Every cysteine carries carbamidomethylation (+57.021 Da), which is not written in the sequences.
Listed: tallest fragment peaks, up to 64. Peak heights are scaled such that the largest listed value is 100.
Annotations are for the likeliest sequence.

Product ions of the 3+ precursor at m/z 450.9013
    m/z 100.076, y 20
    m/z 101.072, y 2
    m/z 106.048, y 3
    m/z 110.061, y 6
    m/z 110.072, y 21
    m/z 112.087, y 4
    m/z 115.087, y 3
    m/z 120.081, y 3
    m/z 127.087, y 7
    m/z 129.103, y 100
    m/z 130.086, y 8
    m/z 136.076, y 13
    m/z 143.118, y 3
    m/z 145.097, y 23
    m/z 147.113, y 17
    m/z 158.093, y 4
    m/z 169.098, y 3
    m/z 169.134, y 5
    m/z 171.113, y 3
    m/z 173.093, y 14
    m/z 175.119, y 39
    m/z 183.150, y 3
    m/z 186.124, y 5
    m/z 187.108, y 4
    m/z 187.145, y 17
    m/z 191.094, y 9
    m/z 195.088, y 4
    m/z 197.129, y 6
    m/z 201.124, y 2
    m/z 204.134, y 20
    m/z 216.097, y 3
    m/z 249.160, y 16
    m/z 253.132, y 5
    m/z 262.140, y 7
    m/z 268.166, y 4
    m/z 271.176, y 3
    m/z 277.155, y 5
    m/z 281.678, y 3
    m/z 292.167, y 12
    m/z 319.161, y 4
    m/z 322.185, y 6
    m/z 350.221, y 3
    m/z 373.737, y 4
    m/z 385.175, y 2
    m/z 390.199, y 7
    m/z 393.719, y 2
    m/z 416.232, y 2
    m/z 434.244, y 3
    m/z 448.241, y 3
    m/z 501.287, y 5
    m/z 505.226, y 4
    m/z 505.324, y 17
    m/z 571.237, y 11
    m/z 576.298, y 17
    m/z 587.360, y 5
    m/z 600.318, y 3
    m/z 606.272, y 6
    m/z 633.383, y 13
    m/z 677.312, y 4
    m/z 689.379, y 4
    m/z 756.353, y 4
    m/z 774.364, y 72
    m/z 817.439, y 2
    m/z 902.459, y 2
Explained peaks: y1-H2O 129.103 | y1-NH3 130.086 | imm(Y) 136.076 | a2 145.097 | y1 147.113 | b2 173.093 | y2-H2O 186.124 | y2-NH3 187.108 | y2 204.134 | b3-H2O 268.166 | y3 319.161 | int(PATD) 385.175 | y4 390.199 | y5 505.226 | int(PATDAD) 571.237 | y6 606.272 | y7 677.312 | y8-H2O 756.353 | y8 774.364 | y9 902.459
Suggested sequence: ATLYKPATDADGK
Certainty: 0.99
Other candidates: none
Mods: none; Elemental formula: C59H95N15O21; Calculated monoisotopic mass: 1349.6827 Da; Mass error: -0.5 ppm; Matched intensity: 51%; Bonds covered: 10 of 12; Source protein: GMP reductase (guaB3, A0ABY3ZAC7); Protein positions: 202-214; Species: Streptomyces rimosus; Order taken from the database: A1-T2, L3-Y4

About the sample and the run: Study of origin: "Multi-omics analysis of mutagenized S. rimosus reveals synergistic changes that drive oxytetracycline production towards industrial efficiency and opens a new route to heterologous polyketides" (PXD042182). In terms of species, the sample is from Streptomyces rimosus subsp. rimosus. Digestion: trypsin. Spectrometer: Q Exactive HF. Fragment m/z values are singly charged equivalents where a charge could be assigned, and as recorded otherwise.